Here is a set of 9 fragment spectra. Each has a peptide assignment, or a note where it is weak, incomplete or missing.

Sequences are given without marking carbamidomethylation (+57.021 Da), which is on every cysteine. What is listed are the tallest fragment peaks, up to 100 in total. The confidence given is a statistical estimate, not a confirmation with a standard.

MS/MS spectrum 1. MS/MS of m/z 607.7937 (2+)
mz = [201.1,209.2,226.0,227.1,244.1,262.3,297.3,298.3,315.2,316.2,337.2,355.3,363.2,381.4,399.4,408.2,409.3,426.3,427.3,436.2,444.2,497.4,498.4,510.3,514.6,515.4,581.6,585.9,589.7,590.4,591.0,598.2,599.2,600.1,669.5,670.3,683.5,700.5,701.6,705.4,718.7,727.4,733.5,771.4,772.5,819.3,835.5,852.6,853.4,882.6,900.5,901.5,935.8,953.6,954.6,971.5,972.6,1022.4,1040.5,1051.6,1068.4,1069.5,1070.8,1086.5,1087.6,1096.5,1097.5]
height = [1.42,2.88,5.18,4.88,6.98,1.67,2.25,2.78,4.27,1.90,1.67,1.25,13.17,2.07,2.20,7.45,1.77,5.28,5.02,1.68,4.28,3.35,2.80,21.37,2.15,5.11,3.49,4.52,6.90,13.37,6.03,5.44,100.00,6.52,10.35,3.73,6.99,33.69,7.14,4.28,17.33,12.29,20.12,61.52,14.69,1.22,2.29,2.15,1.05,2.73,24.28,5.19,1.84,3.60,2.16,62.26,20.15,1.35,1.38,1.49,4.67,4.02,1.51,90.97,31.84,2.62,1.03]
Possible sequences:
* KDAEAW[+3.9949]FTSR, fairly high
Elemental formula: C53H79N15O18; Monoisotopic mass: 1213.5728 Da; Precursor error: +0.1 ppm; Intensity explained: 72%; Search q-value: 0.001; Protein: Keratin, type I cytoskeletal 19 (KRT19, P08727)
Identified fragments: 363.2 = y_3; 510.3 = y_4; 700.5 = y_5; 771.4 = y_6; 900.5 = y_7; 971.5 = y_8; 1086.5 = y_9; 315.2 = b_3; 444.2 = b_4; 515.4 = b_5; 705.4 = b_6; 1040.5 = b_9; 297.3 = b_3-H2O; 298.3 = b_3-NH3; 426.3 = b_4-H2O; 497.4 = b_5-H2O; 835.5 = b_7-NH3; 599.2 = prec-H2O²⁺; 701.6 = y_5 iso1; 772.5 = y_6 iso1; 901.5 = y_7 iso1; 972.6 = y_8 iso1; 1087.6 = y_9 iso1

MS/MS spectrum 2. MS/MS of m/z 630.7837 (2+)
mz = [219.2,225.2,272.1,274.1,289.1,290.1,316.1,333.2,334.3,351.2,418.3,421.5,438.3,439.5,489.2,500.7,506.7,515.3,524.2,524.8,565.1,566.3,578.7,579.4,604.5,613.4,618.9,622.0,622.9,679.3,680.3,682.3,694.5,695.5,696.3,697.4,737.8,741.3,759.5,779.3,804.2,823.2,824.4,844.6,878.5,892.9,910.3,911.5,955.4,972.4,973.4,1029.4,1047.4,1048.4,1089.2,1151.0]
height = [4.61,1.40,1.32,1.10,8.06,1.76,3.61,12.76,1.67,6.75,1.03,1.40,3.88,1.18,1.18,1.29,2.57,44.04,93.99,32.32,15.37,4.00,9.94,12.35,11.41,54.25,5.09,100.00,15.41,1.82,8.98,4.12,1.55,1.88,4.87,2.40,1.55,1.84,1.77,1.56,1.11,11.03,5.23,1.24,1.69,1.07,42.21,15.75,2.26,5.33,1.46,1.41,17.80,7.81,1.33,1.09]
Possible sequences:
* NVHSE[+14.0157]DFENR, fairly high
Elemental formula: C52H77N17O20; Monoisotopic mass: 1259.5531 Da; Precursor error: -0.2 ppm; Intensity explained: 69%; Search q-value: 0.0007; Protein: Activity-dependent neuroprotector homeobox protein (ADNP, Q9H2P0)
Identified fragments: 289.1 = y_2; 565.1 = y_4; 680.3 = y_5; 823.2 = y_6; 910.3 = y_7; 1047.4 = y_8; 524.2 = y_8²⁺; 351.2 = b_3; 438.3 = b_4; 696.3 = b_6; 972.4 = b_8; 515.3 = y_8-H2O²⁺; 333.2 = b_3-H2O; 955.4 = b_8-NH3; 622.0 = prec-H2O²⁺; 566.3 = y_4 iso1; 697.4 = b_6 iso1; 824.4 = y_6 iso1; 911.5 = y_7 iso1; 973.4 = b_8 iso1; 1048.4 = y_8 iso1

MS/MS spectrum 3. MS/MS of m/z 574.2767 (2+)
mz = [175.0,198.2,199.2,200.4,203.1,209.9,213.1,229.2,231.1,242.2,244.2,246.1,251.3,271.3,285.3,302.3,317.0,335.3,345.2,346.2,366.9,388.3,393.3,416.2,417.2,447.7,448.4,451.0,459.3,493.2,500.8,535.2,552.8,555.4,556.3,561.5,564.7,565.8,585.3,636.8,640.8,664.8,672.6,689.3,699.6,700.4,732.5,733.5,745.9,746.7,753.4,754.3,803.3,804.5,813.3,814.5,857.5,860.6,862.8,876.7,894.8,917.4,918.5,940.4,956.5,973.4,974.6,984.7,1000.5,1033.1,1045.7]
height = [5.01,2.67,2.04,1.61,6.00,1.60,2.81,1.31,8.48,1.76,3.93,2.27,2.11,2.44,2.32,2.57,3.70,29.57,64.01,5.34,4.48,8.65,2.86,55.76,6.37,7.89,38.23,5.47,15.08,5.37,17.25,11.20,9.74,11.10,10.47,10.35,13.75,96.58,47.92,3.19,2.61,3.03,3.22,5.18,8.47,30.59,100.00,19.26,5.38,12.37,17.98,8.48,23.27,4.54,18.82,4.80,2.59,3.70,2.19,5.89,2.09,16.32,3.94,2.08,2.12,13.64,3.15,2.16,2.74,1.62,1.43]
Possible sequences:
* [+26.0157]-FGNAFHLCR, fairly high
Monoisotopic mass: 1146.5393 Da; Precursor error: -0.4 ppm; Intensity explained: 61%; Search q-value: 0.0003; Protein: Pre-mRNA-processing-splicing factor 8 (PRPF8, Q6P2Q9)
Identified fragments: 175.0 = y_1; 335.3 = y_2; 448.4 = y_3; 585.3 = y_4; 732.5 = y_5; 803.3 = y_6; 917.4 = y_7; 459.3 = y_7²⁺; 974.6 = y_8; 231.1 = b_2; 345.2 = b_3; 416.2 = b_4; 700.4 = b_6; 813.3 = b_7; 973.4 = b_8; 213.1 = b_2-H2O; 203.1 = a_2; 535.2 = a_5; 417.2 = b_4 iso1; 733.5 = y_5 iso1; 804.5 = y_6 iso1; 814.5 = b_7 iso1; 918.5 = y_7 iso1

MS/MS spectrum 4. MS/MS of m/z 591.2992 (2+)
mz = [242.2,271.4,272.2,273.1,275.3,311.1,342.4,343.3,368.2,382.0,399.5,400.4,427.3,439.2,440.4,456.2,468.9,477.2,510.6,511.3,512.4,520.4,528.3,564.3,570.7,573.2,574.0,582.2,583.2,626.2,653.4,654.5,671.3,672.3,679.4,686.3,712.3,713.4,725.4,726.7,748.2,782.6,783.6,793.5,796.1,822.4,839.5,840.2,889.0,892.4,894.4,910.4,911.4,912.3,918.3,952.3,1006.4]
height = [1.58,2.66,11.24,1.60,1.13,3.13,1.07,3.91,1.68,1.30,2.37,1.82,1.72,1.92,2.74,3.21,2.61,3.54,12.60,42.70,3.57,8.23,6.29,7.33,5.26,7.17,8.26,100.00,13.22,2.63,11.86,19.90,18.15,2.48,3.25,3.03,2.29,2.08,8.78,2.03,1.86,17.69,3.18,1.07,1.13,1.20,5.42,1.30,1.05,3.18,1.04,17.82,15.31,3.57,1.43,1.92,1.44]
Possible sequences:
* AAGAEGAE[+14.0157]PAAPR, fairly high
Elemental formula: C49H80N16O18; Monoisotopic mass: 1180.5836 Da; Precursor error: +0.2 ppm; Intensity explained: 73%; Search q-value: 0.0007; Protein: Isoform 2 of NHS-like protein 3 (NHSL3, Q9P206-2)
Identified fragments: 272.2 = y_2; 343.3 = y_3; 511.3 = y_5; 654.5 = y_6; 725.4 = y_7; 782.6 = y_8; 911.4 = y_9; 456.2 = y_9²⁺; 520.4 = y_11²⁺; 528.3 = b_7; 671.3 = b_8; 839.5 = b_10; 910.4 = b_11; 653.4 = b_8-H2O; 892.4 = b_11-H2O; 582.2 = prec-H2O²⁺; 512.4 = y_5 iso1; 672.3 = b_8 iso1; 783.6 = y_8 iso1; 912.3 = y_9 iso1

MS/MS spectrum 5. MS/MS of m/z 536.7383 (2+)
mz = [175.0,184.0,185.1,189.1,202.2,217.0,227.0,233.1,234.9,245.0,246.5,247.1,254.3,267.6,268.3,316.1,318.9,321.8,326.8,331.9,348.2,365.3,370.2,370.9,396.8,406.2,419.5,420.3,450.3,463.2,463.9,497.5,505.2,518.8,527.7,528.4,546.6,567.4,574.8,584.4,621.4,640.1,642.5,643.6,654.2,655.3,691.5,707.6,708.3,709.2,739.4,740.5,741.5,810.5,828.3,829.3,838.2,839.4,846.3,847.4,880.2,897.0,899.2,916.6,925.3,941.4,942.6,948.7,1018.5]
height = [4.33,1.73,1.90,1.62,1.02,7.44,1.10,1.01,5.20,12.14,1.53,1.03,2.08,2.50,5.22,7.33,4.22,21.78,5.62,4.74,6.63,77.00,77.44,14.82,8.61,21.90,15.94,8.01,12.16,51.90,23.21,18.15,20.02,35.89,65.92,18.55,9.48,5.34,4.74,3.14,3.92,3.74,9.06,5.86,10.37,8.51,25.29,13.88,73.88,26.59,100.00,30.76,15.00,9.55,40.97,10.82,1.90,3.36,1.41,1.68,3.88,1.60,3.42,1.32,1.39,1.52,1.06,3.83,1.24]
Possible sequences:
* FPSSSSDW[+3.9949]R, fairly high
Elemental formula: C46H65N13O17; Monoisotopic mass: 1071.4621 Da; Precursor error: -0.1 ppm; Intensity explained: 39%; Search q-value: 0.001; Protein: Protein capicua homolog (CIC, Q96RK0)
Identified fragments: 175.0 = y_1; 365.3 = y_2; 567.4 = y_4; 654.2 = y_5; 828.3 = y_7; 245.0 = b_2; 708.3 = b_7; 348.2 = y_2-NH3; 880.2 = b_8-H2O; 217.0 = a_2; 463.2 = y_8²⁺ or y_3-NH3; 527.7 = prec-H2O²⁺; 709.2 = b_7 iso1; 829.3 = y_7 iso1

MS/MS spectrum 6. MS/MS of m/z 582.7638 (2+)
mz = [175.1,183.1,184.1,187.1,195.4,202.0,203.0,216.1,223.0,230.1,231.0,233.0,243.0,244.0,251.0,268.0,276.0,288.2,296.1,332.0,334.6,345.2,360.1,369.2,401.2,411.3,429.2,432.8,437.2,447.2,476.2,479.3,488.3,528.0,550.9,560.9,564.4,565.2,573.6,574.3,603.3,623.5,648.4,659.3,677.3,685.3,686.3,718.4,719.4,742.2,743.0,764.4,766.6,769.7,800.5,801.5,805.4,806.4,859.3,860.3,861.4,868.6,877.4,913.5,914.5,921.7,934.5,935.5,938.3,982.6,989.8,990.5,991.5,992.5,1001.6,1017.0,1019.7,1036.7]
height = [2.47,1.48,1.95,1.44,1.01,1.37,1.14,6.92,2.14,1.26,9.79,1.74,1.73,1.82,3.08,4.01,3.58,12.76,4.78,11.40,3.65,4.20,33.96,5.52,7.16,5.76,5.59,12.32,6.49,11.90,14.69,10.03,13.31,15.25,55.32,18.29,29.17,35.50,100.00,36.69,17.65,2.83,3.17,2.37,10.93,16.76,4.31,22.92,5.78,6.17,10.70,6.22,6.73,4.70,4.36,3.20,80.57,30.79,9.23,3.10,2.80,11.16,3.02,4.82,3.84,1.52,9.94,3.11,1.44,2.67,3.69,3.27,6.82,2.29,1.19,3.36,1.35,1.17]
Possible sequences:
* [+26.0157]-M[+15.9949]GESDDSILR, fairly high
Monoisotopic mass: 1163.5129 Da; Precursor error: +0.2 ppm; Intensity explained: 52%; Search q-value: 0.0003; Protein: Small ribosomal subunit protein eS21 (RPS21, P63220)
Identified fragments: 175.1 = y_1; 288.2 = y_2; 401.2 = y_3; 488.3 = y_4; 603.3 = y_5; 718.4 = y_6; 805.4 = y_7; 934.5 = y_8; 991.5 = y_9; 231.0 = b_2; 360.1 = b_3; 447.2 = b_4; 677.3 = b_6; 764.4 = b_7; 877.4 = b_8; 990.5 = b_9; 429.2 = b_4-H2O; 659.3 = b_6-H2O; 859.3 = b_8-H2O; 332.0 = a_3; 573.6 = prec-H2O²⁺; 719.4 = y_6 iso1; 806.4 = y_7 iso1; 860.3 = b_8-H2O iso1; 935.5 = y_8 iso1; 992.5 = y_9 iso1

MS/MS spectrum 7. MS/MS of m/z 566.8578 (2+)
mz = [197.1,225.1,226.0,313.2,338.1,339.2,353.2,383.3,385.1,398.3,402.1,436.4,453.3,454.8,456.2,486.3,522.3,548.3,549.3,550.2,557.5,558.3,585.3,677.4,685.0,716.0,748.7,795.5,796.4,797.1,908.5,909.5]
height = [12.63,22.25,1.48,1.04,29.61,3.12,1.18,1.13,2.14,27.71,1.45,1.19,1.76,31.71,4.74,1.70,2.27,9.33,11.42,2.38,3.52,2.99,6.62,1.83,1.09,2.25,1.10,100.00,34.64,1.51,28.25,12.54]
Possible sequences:
* [+26.0157]-VVLPIEAPIR, fairly high
Monoisotopic mass: 1131.7016 Da; Precursor error: -0.5 ppm; Intensity explained: 88%; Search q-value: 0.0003; Protein: Cytochrome c oxidase subunit 2 (MT-CO2, P00403)
Identified fragments: 385.1 = y_3; 456.2 = y_4; 585.3 = y_5; 795.5 = y_7; 398.3 = y_7²⁺; 908.5 = y_8; 454.8 = y_8²⁺; 225.1 = b_2; 338.1 = b_3; 548.3 = b_5; 677.4 = b_6; 197.1 = a_2; 796.4 = y_7 iso1; 909.5 = y_8 iso1

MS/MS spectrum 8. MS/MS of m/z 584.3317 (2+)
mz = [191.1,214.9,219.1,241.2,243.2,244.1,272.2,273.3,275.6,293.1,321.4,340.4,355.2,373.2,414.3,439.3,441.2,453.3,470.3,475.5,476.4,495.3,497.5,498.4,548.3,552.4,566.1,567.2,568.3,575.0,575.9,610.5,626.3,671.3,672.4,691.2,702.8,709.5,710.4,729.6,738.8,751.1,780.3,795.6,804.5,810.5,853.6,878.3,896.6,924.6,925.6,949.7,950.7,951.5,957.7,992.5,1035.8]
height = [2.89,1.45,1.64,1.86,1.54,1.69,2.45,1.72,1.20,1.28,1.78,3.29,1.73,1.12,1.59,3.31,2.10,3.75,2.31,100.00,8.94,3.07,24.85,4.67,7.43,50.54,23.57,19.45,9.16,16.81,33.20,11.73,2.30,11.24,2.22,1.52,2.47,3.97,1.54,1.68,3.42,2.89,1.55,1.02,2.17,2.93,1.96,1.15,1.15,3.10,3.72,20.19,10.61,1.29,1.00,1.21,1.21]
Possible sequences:
* M[+15.9949]APE[+14.0157]VLPKPR, fairly high
Elemental formula: C52H90N14O14S; Monoisotopic mass: 1166.6482 Da; Precursor error: +0.6 ppm; Intensity explained: 45%; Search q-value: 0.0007; Protein: Cytochrome c oxidase subunit 6C (COX6C, P09669)
Identified fragments: 272.2 = y_2; 497.5 = y_4; 610.5 = y_5; 709.5 = y_6; 949.7 = y_8; 475.5 = y_8²⁺; 671.3 = b_6; 441.2 = b_4-H2O; 191.1 = a_2; 498.4 = y_4 iso1; 672.4 = b_6 iso1; 710.4 = y_6 iso1; 950.7 = y_8 iso1

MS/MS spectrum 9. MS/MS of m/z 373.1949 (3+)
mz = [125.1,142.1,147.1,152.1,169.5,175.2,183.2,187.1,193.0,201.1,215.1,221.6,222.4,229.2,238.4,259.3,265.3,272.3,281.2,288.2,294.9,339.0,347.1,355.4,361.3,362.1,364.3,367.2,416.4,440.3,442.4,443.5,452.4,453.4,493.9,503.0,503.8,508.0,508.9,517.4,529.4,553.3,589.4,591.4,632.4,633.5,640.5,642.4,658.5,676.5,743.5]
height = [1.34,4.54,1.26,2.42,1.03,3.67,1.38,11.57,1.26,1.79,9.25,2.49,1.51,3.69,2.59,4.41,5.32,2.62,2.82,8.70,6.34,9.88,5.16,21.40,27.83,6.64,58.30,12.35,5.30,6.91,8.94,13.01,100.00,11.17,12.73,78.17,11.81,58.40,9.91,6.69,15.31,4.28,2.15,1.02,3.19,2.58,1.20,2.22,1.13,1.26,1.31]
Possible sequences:
* MRPGSM[+15.9949]GLPR, low
* MRP[+15.9949]GSMGLPR, very low
* MRPGSMGLP[+15.9949]R, very low
The peaks do not settle the modification site.
Identified fragments for the leading candidate: 175.2 = y_1; 272.3 = y_2; 589.4 = y_5; 493.9 = y_9²⁺; 288.2 = b_2; 529.4 = b_5; 265.3 = b_5²⁺; 339.0 = y_6²⁺ or b_6²⁺; 442.4 = y_4 or b_4

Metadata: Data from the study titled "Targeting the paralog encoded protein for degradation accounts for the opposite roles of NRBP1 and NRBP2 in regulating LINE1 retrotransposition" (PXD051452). Organism of origin: Homo sapiens. The study asks how the paralogous pseudokinases NRBP1 and NRBP2 regulate LINE1 retrotransposition. Endogenous NRBP1/2 was immunoprecipitated from MCF-7 cells with an antibody recognising both proteins and compared with a normal rabbit IgG control, in three replicates, to define the interactome. Proteolysis was carried out with trypsin. Low-resolution MS/MS; allow 0.5 m/z on fragment masses.